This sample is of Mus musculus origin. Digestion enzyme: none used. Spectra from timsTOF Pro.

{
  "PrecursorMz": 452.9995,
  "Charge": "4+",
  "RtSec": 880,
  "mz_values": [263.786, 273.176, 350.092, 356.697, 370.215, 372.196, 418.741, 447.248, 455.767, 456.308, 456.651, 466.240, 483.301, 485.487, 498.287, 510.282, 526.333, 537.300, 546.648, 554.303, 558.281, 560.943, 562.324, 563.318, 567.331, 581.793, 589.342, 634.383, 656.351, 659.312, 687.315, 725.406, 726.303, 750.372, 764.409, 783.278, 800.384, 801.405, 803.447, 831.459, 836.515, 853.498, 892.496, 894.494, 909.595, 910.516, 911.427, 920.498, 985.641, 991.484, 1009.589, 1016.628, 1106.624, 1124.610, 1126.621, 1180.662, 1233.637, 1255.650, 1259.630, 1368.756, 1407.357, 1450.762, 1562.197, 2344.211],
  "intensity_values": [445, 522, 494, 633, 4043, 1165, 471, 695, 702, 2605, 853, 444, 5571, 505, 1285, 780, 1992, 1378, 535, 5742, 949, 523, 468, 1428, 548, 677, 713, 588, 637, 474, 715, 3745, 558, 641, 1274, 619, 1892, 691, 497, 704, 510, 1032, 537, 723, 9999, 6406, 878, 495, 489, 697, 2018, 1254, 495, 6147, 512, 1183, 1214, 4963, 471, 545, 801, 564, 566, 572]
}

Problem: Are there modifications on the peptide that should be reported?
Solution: No, nothing to report.

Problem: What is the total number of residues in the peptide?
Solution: Its length is 16 residues.

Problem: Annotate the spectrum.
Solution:
| m/z | ion |
|---|---|
| 725.406 | y6 |
| 853.498 | y7 +K |
| 910.516 | y8 +G |
| 455.767 | y8^2+ |
| 1009.589 | y9 +V |
| 1124.610 | y10 +D |
| 1255.650 | y11 +M |
| 370.215 | b3 +RVN |
| 483.301 | b4 +L |
| 1368.756 | b13 |
| 418.741 | y7-NH3^2+ |
| 447.248 | y8-NH3^2+ |
| 1106.624 | y10-H2O |
| 554.303 | y10-NH3^2+ |

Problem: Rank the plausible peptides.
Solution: RVNLAMDVGKARGFFK (prob. 99%)